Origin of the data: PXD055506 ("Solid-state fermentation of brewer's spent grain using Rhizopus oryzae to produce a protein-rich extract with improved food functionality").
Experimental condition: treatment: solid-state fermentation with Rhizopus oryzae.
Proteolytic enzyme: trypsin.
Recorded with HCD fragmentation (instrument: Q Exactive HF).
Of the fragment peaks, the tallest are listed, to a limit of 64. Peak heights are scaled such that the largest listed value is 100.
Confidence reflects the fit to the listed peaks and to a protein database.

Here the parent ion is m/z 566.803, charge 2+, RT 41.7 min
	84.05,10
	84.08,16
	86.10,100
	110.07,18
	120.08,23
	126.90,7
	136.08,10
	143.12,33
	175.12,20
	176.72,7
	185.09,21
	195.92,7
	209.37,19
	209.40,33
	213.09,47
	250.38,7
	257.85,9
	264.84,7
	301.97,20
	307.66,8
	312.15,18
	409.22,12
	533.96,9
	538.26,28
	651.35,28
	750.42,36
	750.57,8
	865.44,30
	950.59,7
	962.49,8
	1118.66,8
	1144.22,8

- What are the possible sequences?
  GIPDVLEAYR (almost certain, 99%)

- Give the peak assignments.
  175.12 y1
409.22 y3
538.26 y4
651.35 y5
750.42 y6
865.44 y7
962.49 y8
143.12 a2
185.09 int(PD-CO)
213.09 int(PD)
312.15 int(PDV)
84.05 Imm-E-H2O
86.10 Imm-L/I
136.08 Imm-Y